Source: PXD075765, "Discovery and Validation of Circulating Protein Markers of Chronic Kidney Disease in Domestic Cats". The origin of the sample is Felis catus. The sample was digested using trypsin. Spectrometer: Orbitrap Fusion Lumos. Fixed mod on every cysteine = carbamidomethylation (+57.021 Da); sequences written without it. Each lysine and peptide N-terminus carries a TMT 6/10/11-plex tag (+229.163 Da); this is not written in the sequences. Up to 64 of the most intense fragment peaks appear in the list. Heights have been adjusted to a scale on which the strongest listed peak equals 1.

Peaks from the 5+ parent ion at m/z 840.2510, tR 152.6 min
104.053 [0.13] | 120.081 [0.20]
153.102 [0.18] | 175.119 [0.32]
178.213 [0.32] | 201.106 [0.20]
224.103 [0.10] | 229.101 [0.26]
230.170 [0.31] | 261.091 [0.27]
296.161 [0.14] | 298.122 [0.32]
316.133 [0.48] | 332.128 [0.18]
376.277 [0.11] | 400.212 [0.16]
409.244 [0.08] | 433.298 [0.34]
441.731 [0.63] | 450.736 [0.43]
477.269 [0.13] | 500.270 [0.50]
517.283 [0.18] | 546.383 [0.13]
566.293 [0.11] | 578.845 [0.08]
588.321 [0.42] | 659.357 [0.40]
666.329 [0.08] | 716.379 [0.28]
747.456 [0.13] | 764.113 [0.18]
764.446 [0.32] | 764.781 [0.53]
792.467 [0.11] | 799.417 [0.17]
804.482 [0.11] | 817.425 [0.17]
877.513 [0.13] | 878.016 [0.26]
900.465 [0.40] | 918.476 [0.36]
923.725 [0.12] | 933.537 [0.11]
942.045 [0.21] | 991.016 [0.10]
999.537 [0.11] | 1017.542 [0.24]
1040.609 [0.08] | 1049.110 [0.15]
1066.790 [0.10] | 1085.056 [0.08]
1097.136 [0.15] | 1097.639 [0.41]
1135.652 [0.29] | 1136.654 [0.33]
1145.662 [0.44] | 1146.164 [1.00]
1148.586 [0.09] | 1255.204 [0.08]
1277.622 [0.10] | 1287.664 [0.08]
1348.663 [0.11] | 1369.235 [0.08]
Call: GTEAAGTTVMEAIPMSMPPTIQFNKPFVIILYDR (99%)
Theoretical neutral mass: 4196.2130 Da | Matched intensity: 61% | Backbone bonds with an ion: 17 of 33 | From protein: Serpin domain-containing protein (SERPINA4, A0ABI7Y024) | Residues: 435-468 | Species: Felis catus | Neutral mass: 4196.219 Da | Stretches of unproven order: G1-E3, I13-M17, P19-Q22, F23-K25, P26-V28, L31-D33
Annotated peaks:
* 104.053 = immonium M
* 120.081 = immonium F
* 175.119 = y1+
* 230.170 = cleaved tag
* 296.161 = internal PPT
* 298.122 = internal PMS-H2O
* 316.133 = internal PMS
* 332.128 = internal MEA
* 409.244 = internal PPTI
* 517.283 = b3+
* 566.293 = y4+
* 588.321 = b4+
* 659.357 = b5+
* 716.379 = b6+
* 764.113 = y17+++
* 764.446 = y17+++ M+1
* 764.781 = y17+++ M+2
* 792.467 = y6+
* 799.417 = b7-H2O+
* 817.425 = b7+
* 877.513 = y12++
* 878.016 = y12++ M+1
* 900.465 = b8-H2O+
* 918.476 = b8+
* 999.537 = b9-H2O+
* 1017.542 = b9+
* 1097.136 = y16++
* 1135.652 = y9+
* 1136.654 = y17-H2O++
* 1145.662 = y17++
* 1146.164 = y17++ M+1
* 1148.586 = b10+
* 1277.622 = b11+
* 1348.663 = b12+